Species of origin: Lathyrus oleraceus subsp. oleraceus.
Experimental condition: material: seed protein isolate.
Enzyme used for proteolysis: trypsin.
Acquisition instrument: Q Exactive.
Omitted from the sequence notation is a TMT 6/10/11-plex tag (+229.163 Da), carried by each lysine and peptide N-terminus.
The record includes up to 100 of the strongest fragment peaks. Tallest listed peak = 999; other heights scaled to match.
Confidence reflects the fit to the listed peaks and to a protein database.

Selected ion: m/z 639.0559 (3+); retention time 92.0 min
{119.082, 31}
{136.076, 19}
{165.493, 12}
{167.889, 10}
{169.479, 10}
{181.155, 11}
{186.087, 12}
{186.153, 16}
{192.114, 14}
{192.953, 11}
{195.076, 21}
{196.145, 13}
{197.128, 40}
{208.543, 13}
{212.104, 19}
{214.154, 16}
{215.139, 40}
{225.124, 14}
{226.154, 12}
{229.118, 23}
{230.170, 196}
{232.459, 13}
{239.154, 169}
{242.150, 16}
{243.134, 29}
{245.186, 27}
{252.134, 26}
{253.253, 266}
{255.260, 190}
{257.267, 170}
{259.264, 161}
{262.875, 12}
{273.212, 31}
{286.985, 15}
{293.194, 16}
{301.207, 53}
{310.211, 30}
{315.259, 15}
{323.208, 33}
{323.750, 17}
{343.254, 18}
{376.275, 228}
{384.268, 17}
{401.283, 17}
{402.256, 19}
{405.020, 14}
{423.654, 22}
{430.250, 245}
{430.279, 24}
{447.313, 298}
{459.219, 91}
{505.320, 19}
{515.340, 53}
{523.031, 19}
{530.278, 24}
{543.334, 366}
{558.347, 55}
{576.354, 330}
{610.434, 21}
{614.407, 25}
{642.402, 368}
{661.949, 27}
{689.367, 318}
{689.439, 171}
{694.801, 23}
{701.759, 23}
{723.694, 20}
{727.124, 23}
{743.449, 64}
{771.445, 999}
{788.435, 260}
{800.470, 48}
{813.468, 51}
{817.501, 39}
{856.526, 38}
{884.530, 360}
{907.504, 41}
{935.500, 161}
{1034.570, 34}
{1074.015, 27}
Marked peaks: 376.275 = y1 +K | 447.313 = y2 +A | 576.354 = y3 +E | 689.439 = y4 +L | 817.501 = y5 +Q | 301.207 = b1 +A | 430.250 = b2 +E | 543.334 = b3 +I | 642.402 = b4 +V | 771.445 = b5 +E | 884.530 = b6 +L | 558.347 = y3-H2O | 800.470 = y5-NH3 | 273.212 = a1 | 402.256 = a2 | 515.340 = a3 | 614.407 = a4 | 743.449 = a5 | 197.128 = int IT-H2O | 214.154 = int QL-CO | 215.139 = int IT | 225.124 = int EI-H2O | 229.118 = int VE | 242.150 = int QL | 243.134 = int EI | 230.170 = tag ion
Rank 1: AEIVELITQLEAK
Match probability: 99%
Chemical formula: C81[13C]8H153N17[15N]2O26 | Theoretical neutral mass: 1914.1443 Da | Explained intensity: 60% | Bond coverage: 11 of 12 | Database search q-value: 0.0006 | Neutral mass: 1914.146 Da